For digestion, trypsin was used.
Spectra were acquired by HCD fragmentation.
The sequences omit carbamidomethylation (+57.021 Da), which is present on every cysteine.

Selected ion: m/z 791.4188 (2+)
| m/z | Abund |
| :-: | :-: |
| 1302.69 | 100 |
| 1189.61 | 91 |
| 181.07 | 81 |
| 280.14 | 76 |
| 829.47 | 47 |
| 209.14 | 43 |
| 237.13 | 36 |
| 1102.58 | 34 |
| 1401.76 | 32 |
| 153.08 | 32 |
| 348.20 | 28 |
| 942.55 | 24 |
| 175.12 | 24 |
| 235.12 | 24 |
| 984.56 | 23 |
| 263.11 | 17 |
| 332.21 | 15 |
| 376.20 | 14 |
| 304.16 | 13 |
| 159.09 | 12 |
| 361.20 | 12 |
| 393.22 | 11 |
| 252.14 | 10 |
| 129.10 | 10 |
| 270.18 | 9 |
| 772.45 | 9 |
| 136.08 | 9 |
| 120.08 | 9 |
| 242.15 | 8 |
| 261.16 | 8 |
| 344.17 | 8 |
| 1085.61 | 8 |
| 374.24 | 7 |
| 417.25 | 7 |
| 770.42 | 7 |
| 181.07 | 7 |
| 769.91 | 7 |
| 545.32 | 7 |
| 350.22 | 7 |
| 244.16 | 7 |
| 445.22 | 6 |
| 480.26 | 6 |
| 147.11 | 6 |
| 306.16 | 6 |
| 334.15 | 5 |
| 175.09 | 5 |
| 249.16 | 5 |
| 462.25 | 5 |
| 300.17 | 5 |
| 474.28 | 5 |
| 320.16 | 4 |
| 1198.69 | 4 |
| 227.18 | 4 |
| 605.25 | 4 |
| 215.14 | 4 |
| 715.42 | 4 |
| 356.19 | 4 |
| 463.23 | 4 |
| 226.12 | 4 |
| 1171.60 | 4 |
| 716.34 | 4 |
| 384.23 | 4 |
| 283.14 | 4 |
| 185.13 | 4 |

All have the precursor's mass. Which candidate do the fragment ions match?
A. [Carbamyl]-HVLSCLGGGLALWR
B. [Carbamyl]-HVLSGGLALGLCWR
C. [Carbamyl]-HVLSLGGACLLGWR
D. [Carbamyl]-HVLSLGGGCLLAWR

Answer: A, [Carbamyl]-HVLSCLGGGLALWR.

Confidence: 0.99
Interpreted peaks: a1 at 153.08, imm. W at 159.09, y1 at 175.12, b1 at 181.07, internal-LA at 185.13, internal-GLA at 242.15, a2 at 252.14, b2 at 280.14, internal-LW at 300.17, y2-NH3 at 344.17, y2 at 361.20, b3 at 393.22, b4-H2O at 462.25, y3 at 474.28, b4 at 480.26, y4 at 545.32, y6 at 715.42, y7 at 772.45, y8 at 829.47, y9 at 942.55, y10 at 1102.58, y11-H2O at 1171.60, y11 at 1189.61, y12 at 1302.69, y13 at 1401.76